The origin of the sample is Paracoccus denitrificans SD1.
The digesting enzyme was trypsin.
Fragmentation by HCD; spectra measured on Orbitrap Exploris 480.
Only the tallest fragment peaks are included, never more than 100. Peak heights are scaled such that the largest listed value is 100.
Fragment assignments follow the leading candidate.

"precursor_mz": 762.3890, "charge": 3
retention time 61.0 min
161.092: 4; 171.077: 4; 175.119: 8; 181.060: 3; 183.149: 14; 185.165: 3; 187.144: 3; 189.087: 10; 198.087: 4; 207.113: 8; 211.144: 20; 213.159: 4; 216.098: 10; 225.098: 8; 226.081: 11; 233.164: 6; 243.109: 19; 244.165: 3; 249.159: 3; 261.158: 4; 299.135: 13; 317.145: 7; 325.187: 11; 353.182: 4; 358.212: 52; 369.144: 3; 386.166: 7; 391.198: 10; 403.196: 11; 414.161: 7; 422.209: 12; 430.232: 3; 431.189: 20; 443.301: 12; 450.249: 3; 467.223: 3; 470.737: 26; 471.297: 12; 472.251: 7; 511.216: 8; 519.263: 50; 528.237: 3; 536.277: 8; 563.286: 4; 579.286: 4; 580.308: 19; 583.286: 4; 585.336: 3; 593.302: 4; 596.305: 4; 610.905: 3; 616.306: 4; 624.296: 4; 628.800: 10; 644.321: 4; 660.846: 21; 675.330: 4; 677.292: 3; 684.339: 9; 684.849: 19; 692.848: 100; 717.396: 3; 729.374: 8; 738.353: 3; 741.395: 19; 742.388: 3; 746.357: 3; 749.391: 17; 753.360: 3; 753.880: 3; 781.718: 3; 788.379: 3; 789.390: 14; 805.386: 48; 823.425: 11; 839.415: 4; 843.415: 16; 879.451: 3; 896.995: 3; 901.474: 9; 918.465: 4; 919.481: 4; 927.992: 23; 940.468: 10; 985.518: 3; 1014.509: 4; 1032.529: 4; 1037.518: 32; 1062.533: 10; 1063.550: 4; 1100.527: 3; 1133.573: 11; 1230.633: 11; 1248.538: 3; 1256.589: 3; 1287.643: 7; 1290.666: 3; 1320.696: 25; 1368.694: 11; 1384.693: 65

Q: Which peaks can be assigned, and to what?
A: a2 = 161.092; b2-H2O = 171.077; b2 = 189.087; b3-H2O = 299.135; b3 = 317.145; internal NPI = 325.187; internal PGPT = 353.182; internal PIF = 358.212; y6++ = 403.196; b4-NH3 = 414.161; b4 = 431.189; y3 = 450.249; internal PGPTN = 467.223; internal PIFI = 471.297; b5-NH3 = 511.216; b5 = 528.237; y4 = 579.286; internal PGPTNI = 580.308; b6-NH3 = 624.296; y11++ = 644.321; y12-CH4SO++ = 660.846; y12-NH3++ = 684.339; y12++ = 692.848; y13++ = 749.391; b7 = 788.379; y6 = 805.386; y15++ = 879.451; b8 = 901.474; y7 = 918.465; y16-NH3++ = 919.481; y16++ = 927.992; y8-H2O = 1014.509; y8 = 1032.529; y9 = 1133.573; y10 = 1230.633; y11 = 1287.643; y12-CH4SO = 1320.696; y12 = 1384.693

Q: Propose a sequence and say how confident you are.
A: TSQNPIFIPGPTNIPEEM[+15.9949]RK
Certainty: 0.99
Competing matches: none found

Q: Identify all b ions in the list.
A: b2, b3, b4, b5, b7 and b8.